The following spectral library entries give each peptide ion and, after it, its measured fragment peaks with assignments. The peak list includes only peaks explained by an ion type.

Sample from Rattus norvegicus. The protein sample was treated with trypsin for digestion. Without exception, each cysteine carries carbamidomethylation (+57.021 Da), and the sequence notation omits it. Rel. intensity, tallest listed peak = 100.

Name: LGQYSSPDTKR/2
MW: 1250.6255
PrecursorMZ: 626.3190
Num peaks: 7
101.071 80 Imm-Q
175.119 36 y1
299.171 68 b3
616.339 53 y5
703.371 50 y6
790.403 100 y7
953.466 79 y8
How sure: 0.99

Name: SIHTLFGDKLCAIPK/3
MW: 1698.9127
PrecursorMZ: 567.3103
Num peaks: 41
101.108 6 Imm-K
110.071 93 Imm-H
120.081 20 Imm-F
129.102 76 y1-H2O
130.086 15 y1-NH3
133.043 6 Imm-C(cam)
147.113 33 y1
173.128 54 a2
183.112 2 b2-H2O
187.144 16 internal TL-CO
201.123 4 b2
204.080 8 internal CA-CO
211.119 3 internal HT-CO
215.139 5 internal TL
221.103 5 internal HT-H2O
226.155 28 y2-H2O
227.139 3 y2-NH3
232.075 13 internal CA
239.114 24 internal HT
244.128 3 internal DK
244.165 100 y2
251.150 3 internal IH
274.121 6 internal LC
320.171 19 b3-H2O
334.187 2 internal IHT-H2O
338.182 19 b3
345.159 18 internal LCA
352.198 4 internal IHT
357.249 3 y3
421.219 8 b4-H2O
439.229 13 b4
473.253 2 internal KLCA
499.265 3 internal HTLF
500.606 2 y13 3+
534.302 8 b5-H2O
552.314 4 b5
588.317 6 y5
699.379 3 b6
701.399 4 y6
756.400 2 b7
871.432 5 b8
How sure: 0.99

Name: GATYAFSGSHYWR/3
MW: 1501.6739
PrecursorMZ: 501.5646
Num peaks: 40
101.071 37 a2
110.071 27 Imm-H
120.081 100 Imm-F
129.066 14 b2
136.075 69 Imm-Y
158.092 4 y1-NH3
173.092 3 internal AT
175.118 27 y1
191.117 31 internal AF-CO
207.112 23 internal YA-CO
212.102 11 b3-H2O
219.112 17 internal AF
225.097 4 internal SH
230.113 8 b3
235.107 10 internal YA
237.122 53 internal TY-CO
247.107 11 internal TY-H2O
265.117 14 internal TY
282.119 3 internal GSH
318.144 3 internal ATY-H2O
331.163 15 y4 2+
336.154 3 internal ATY
344.170 3 y2-NH3
361.196 13 y2
369.150 4 internal SGSH
374.678 5 y5 2+
403.189 8 y6 2+
437.700 5 y7-H2O 2+
446.705 15 y7 2+
520.239 10 y8 2+
524.260 21 y3
555.757 4 y9 2+
661.317 9 y4
748.349 6 y5
805.371 19 y6
874.390 3 y7-H2O
875.383 4 y7-NH3
892.402 37 y7
1039.472 10 y8
1110.506 6 y9
How sure: 0.99

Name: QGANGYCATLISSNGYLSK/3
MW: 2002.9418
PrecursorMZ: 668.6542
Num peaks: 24
101.071 23 a1
129.102 61 y1-H2O
130.086 24 y1-NH3
133.043 66 Imm-C(cam)
136.075 100 Imm-Y
147.112 34 y1
186.086 23 b2
234.144 40 y2
257.123 13 b3
335.134 16 internal NGY
346.134 14 internal SSNG
347.228 31 y3
411.161 39 b5-NH3
428.188 7 b5
567.311 18 y5
573.237 13 b6-H2O
574.223 15 b6-NH3
591.249 22 b6
681.352 12 y6
768.388 27 y7
855.417 62 y8
905.352 28 b9-H2O
906.345 13 b9-NH3
968.502 35 y9
How sure: 0.99

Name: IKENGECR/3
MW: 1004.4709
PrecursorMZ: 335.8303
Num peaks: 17
102.055 84 Imm-E
112.087 30 Imm-R-NH3
133.043 29 Imm-C(cam)
158.092 37 y1-NH3
175.119 91 y1
318.123 51 y2-NH3
438.186 34 y7-NH3 2+
446.181 47 y3-H2O
446.700 38 y7 2+
464.192 32 y3
503.203 22 y4-H2O
521.213 48 y4
618.228 30 y5-NH3
635.256 79 y5
746.289 30 y6-H2O
747.273 39 y6-NH3
764.297 100 y6
How sure: 0.99

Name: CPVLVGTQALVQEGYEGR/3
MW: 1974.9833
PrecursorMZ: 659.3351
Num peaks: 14
101.071 53 Imm-Q
136.076 63 Imm-Y
158.092 35 y1-NH3
232.140 62 y2
357.158 47 b3
470.243 51 b4
569.311 39 b5
581.268 79 y5
709.370 23 b7-H2O
710.311 57 y6
821.341 31 y7-NH3
838.367 100 y7
855.438 28 b8
937.437 62 y8
How sure: 0.99